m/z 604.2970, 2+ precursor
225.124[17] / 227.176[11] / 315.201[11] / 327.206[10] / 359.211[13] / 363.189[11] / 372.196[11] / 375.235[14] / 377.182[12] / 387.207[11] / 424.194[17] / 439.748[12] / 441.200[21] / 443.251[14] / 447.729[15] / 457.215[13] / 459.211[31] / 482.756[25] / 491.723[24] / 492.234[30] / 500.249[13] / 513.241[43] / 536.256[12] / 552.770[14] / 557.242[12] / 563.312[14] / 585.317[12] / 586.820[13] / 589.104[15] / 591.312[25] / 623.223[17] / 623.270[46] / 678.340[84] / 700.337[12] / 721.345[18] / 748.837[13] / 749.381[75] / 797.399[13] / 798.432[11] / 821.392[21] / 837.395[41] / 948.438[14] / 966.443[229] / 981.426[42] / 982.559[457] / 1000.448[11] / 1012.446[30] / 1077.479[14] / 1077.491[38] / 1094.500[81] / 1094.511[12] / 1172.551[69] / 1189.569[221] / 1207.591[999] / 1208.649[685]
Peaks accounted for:
363.189: y3 +SEK
492.234: y4 +E
623.270: y5 +M
837.395: y6 +K[+86.0368]
966.443: y7 +E
1094.500: y8 +Q
585.317: b4
948.438: y7-H2O
1077.479: y8-NH3
225.124: b2-NH3
1207.591: precursor
Candidate: LQEK[+86.0368]MESEK (0.40)

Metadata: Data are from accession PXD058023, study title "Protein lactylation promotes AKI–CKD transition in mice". The sample was taken from Mus musculus. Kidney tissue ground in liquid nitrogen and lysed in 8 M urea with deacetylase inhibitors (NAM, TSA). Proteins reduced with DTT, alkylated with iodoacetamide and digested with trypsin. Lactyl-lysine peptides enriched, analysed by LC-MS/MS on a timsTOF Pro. Experimental condition: material: kidney. Enzyme: trypsin. For these measurements the instrument was timsTOF Pro. These are deconvoluted peaks, so an ion of higher charge, the precursor included, can appear at its 1+ m/z.